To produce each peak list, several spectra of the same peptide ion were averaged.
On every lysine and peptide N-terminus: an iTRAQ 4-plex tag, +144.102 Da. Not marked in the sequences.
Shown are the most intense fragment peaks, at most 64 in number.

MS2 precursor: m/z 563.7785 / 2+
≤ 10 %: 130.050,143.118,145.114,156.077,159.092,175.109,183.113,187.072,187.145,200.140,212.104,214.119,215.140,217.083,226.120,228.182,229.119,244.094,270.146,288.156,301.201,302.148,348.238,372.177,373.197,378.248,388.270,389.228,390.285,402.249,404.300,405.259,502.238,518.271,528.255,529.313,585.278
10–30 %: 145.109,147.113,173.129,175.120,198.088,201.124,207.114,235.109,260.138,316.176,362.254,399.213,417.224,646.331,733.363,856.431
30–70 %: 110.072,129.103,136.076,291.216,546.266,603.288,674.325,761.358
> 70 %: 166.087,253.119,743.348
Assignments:
  145.11 intact tag
  166.09 y1
  173.13 internal SI-CO
  183.11 internal SI-H2O
  187.07 internal EG
  201.12 internal SI
  235.11 y2-H2O
  253.12 y2
  270.15 internal SIS-H2O
  288.16 internal SIS
  316.18 b2
  389.23 a3
  399.21 b3-H2O
  417.22 b3
  518.27 a4
  528.26 b4-H2O
  546.27 b4
  585.28 b5-H2O
  603.29 b5
  646.33 a6
  674.33 b6
  733.36 a7
  743.35 b7-H2O
  761.36 b7
  856.43 b8-H2O
Top hit: GNTEGASISF (confident, 99%)
Intensity explained: 59% | Bonds covered: 8 of 9 | Residues whose order the peaks leave open: G1-N2

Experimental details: Organism of origin: Plasmodium falciparum. Precursors were fragmented using HCD.